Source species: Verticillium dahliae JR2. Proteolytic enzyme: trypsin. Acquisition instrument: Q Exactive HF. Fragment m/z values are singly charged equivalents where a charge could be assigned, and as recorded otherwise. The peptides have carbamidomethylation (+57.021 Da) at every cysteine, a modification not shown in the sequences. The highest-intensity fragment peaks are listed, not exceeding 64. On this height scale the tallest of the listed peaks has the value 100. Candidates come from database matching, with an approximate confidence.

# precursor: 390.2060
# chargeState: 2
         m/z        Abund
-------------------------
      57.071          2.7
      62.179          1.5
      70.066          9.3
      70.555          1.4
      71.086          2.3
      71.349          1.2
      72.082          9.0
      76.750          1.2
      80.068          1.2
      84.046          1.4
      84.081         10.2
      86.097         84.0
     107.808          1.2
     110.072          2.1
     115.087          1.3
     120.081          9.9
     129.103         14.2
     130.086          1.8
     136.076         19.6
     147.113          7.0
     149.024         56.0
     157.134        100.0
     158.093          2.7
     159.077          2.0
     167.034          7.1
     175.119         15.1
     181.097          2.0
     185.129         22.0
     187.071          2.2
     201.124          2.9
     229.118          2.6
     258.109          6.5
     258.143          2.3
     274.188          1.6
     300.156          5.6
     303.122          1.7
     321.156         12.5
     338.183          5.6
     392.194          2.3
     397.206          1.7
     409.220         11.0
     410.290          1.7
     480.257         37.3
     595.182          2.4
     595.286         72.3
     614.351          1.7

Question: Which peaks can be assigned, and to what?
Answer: {"175.119": "y_1+", "338.183": "y_2+", "409.220": "y_3+", "480.257": "y_4+", "595.286": "y_5+", "185.129": "b_2+", "300.156": "b_3+", "158.093": "y_1-NH3+", "321.156": "y_2-NH3+", "392.194": "y_3-NH3+", "157.134": "a_2+", "159.077": "internal DA-CO", "187.071": "internal DA", "201.124": "internal LD-CO", "229.118": "internal LD", "258.109": "internal DAA", "86.097": "immonium L/I", "136.076": "immonium Y"}

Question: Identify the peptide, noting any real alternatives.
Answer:
1. ALDAAYR (prob. 98%)

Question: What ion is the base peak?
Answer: At m/z 157.134: a_2+, corresponding to the first 2 residues (AL), charge 1+, minus CO.

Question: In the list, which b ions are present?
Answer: b2 and b3.

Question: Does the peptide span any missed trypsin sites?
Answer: No missed cleavages.

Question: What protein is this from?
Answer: Hydroxymethylglutaryl-CoA synthase (VDGE_10091, A0A444RLL0), residues 257 to 263; it is shared, with other genes numbering 1.